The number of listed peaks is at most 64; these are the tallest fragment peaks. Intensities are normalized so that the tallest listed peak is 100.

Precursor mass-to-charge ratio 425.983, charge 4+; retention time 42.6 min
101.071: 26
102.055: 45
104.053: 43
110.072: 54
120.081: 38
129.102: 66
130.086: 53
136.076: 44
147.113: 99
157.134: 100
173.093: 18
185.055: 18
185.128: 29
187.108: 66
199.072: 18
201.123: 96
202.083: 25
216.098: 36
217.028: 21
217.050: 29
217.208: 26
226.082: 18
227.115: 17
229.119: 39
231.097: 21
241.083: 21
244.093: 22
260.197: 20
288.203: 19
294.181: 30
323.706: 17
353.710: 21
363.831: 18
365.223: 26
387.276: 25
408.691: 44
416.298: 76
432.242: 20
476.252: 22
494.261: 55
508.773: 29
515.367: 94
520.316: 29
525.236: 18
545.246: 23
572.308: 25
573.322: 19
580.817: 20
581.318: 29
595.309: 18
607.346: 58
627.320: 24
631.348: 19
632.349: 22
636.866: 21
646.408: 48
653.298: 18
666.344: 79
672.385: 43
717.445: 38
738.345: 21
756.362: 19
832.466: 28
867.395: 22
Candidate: VEEAGRQVDAMVLRK
How sure: 99%
PTMs: none | Molecular formula: C71H125N23O23S | Calculated monoisotopic mass: 1699.9039 Da | Matched intensity: 37% | Bond coverage: 9 of 14 | Protein: PNMA family member 8B (Pnma8b, G3X9N3) | Species: Mus musculus | Precursor neutral mass: 1699.903 Da | Residues whose order the peaks leave open: V1-E2, G5-V8, L13-R14
Identified fragments:
* 101.071 = imm. Q
* 102.055 = imm. E
* 104.053 = imm. M
* 129.102 = y1-18
* 130.086 = y1-17
* 147.113 = y1
* 201.123 = a2
* 229.119 = b2
* 323.706 = y5^2
* 416.298 = y3
* 515.367 = y4
* 636.866 = y11^2
* 646.408 = y5
* 672.385 = y12^2
* 717.445 = y6
* 832.466 = y7

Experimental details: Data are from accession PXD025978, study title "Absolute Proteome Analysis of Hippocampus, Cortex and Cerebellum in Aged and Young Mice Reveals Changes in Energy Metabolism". The sample originates from Mus musculus. Sample conditions: strain: C57BL/10J; extract: SDS lysate, MED FASP LysC and trypsin digest. Proteolysis: trypsin. Acquired on Q Exactive HF with HCD.